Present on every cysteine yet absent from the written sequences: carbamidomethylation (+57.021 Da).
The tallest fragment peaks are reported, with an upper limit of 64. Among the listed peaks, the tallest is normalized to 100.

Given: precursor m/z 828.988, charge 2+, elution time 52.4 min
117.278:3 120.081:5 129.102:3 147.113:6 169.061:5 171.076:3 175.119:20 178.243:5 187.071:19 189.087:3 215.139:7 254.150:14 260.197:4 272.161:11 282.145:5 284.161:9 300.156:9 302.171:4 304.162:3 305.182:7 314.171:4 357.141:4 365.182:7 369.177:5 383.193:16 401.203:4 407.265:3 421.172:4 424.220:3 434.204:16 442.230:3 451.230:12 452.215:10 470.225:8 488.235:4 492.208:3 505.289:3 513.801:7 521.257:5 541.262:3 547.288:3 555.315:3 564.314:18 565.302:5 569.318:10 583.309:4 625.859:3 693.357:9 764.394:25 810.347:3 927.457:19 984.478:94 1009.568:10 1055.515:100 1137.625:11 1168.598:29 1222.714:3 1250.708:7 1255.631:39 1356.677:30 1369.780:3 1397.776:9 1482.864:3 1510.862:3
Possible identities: no peptide assigned
Neutral mass: 1655.961 Da

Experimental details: The sample material stems from Prevotella intermedia ATCC 25611 = DSM 20706. Recorded for this sample: strain: ATCC 25611. The sample was digested using trypsin. Instrument = Orbitrap Fusion Lumos; fragmentation = HCD.